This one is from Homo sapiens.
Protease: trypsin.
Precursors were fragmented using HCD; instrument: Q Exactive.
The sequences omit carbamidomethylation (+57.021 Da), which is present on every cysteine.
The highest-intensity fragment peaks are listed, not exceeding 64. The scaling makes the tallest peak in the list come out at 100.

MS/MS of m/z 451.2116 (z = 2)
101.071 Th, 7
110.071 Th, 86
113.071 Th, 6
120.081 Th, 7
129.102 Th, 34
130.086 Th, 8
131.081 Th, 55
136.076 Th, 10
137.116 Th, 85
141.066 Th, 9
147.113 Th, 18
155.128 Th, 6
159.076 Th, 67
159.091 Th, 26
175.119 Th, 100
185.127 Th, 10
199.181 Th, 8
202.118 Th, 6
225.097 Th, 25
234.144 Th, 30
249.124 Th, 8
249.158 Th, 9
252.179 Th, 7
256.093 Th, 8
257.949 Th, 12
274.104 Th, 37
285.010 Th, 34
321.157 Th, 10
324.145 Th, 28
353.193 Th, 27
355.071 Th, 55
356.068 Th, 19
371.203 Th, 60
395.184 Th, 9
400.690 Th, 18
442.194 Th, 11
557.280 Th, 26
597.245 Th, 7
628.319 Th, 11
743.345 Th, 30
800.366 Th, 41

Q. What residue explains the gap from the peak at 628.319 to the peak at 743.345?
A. The observed gap, 115.026, agrees with the residue mass of asparagine (N) with deamidation, 115.027.

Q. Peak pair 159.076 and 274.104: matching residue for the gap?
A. They sit 115.028 apart, and that matches asparagine (N) with deamidation (residue mass 115.027).

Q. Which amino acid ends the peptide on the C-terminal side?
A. Lysine (K).

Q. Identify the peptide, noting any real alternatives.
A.
- TGN(+0.98)AWHSK [99%]

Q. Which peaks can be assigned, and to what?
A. 147.113 [y1]; 234.144 [y2]; 371.203 [y3]; 557.280 [y4]; 628.319 [y5]; 743.345 [y6]; 800.366 [y7]; 400.690 [y7++]; 159.076 [b2]; 274.104 [b3]; 129.102 [y1-H2O]; 130.086 [y1-NH3]; 353.193 [y3-H2O]; 141.066 [b2-H2O]; 256.093 [b3-H2O]; 131.081 [a2]; 225.097 [int HS]; 324.145 [int WH]; 395.184 [int AWH]; 110.071 [imm(H)]; 159.091 [imm(W)]

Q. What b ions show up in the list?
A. b2 and b3.

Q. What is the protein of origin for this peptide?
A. Poly [ADP-ribose] polymerase 1 (PARP1, P09874), residues 622 to 629.

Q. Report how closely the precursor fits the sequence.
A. m/z (calc) = 451.2118; error = -0.4 ppm.